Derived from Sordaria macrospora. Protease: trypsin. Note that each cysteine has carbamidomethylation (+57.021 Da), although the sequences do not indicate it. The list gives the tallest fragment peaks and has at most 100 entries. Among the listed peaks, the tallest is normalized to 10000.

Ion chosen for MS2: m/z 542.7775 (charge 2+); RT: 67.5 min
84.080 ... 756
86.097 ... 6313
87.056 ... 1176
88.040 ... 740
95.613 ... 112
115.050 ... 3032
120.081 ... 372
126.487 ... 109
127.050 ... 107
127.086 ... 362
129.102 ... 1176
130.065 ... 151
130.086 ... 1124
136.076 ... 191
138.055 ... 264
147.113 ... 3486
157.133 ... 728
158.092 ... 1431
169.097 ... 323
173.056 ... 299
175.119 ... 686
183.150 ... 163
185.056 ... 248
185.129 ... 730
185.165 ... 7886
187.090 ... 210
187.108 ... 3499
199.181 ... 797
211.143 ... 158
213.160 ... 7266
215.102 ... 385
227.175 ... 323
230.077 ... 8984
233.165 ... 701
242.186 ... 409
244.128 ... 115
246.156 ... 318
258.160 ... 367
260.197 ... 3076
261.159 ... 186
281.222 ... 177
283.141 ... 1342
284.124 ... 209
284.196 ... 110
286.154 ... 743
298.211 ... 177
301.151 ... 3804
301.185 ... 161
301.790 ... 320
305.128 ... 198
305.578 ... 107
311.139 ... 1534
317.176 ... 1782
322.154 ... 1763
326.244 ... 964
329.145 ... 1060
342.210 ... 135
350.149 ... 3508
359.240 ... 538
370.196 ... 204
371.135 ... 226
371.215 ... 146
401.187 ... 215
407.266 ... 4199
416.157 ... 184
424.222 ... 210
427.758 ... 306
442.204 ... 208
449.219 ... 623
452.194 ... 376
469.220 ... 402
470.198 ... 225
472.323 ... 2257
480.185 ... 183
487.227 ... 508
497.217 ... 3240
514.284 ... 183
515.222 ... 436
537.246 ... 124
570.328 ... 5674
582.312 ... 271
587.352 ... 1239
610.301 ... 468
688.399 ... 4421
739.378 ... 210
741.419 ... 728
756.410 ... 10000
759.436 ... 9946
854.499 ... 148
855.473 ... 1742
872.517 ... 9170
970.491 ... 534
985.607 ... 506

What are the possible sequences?
#1 GGDVWYFLK, probability 0.99

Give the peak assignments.
84.080 immonium K-NH3 | 86.097 immonium L/I | 87.056 a2 | 88.040 immonium D | 115.050 b2 | 120.081 immonium F | 129.102 y1-H2O | 130.086 y1-NH3 | 136.076 immonium Y | 147.113 y1 | 173.056 internal-GD | 187.108 internal-DV-CO | 215.102 internal-DV | 230.077 b3 | 233.165 internal-FL-CO | 242.186 y2-H2O | 258.160 internal-VW-CO | 260.197 y2 | 261.159 internal-FL | 286.154 internal-VW | 301.151 a4 | 311.139 b4-H2O | 322.154 internal-WY-CO | 329.145 b4 | 350.149 internal-WY | 370.196 y5-NH3²⁺ | 407.266 y3 | 424.222 internal-YFL | 449.219 internal-VWY | 487.227 a5 | 497.217 b5-H2O | 515.222 b5 | 570.328 y4 | 610.301 internal-WYFL | 739.378 y5-NH3 | 756.410 y5 | 855.473 y6
Apparently also in the isolation window: VLIATDLLAR [z=2] - 175.119 y1 | 213.160 b2 | 246.156 y2 | 326.244 b3 | 359.240 y3 | 472.323 y4 | 587.352 y5 | 688.399 y6 | 759.436 y7 | 872.517 y8 | 985.607 y9